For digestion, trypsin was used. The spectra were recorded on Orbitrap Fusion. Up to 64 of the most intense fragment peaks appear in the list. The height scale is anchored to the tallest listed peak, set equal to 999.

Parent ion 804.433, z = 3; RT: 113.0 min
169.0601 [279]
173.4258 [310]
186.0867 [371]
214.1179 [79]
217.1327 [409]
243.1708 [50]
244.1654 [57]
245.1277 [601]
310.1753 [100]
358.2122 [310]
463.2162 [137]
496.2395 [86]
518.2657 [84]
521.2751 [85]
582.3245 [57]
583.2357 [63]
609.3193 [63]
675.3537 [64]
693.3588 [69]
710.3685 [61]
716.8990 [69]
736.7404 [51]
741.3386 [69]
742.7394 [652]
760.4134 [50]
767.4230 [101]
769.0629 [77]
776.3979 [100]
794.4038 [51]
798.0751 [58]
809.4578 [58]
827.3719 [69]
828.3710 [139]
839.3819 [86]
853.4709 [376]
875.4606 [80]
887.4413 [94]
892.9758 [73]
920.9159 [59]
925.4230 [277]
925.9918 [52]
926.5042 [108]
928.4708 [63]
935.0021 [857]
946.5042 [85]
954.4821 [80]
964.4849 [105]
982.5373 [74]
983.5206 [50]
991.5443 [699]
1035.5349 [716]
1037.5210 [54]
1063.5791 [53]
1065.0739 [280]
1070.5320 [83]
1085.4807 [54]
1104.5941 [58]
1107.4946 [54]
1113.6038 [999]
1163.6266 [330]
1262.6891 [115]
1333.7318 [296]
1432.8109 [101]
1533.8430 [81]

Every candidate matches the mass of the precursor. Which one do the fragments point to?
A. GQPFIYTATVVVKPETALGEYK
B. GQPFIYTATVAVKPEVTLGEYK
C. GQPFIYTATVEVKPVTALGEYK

Option: B; peptide: GQPFIYTATVAVKPEVTLGEYK. Number of matched b and y ions: 14 for A, 20 for B and 14 for C.

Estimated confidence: 99%
What each peak is:
310.1753: y(2) +YK
496.2395: y(4) +GE
609.3193: y(5) +L
710.3685: y(6) +T
1035.5349: y(9) +PEV
518.2657: y(9)(2+)
1163.6266: y(10) +K
582.3245: y(10)(2+)
1262.6891: y(11) +V
1333.7318: y(12) +A
1432.8109: y(13) +V
716.8990: y(13)(2+)
1533.8430: y(14) +T
767.4230: y(14)(2+)
853.4709: y(16)(2+) +TA
935.0021: y(17)(2+) +Y
991.5443: y(18)(2+) +I
1065.0739: y(19)(2+) +F
1113.6038: y(20)(2+) +P
742.7394: y(20)(3+)
186.0867: b(2) +GQ
925.9918: y(17)-18(2+)
982.5373: y(18)-18(2+)
1104.5941: y(20)-18(2+)
169.0601: b(2)-17
892.9758: b(17)-18(2+)
217.1327: int. PF-28
245.1277: int. PF
358.2122: int. PFI
463.2162: int. LGEY
521.2751: int. PFIY
693.3588: int. PFIYTA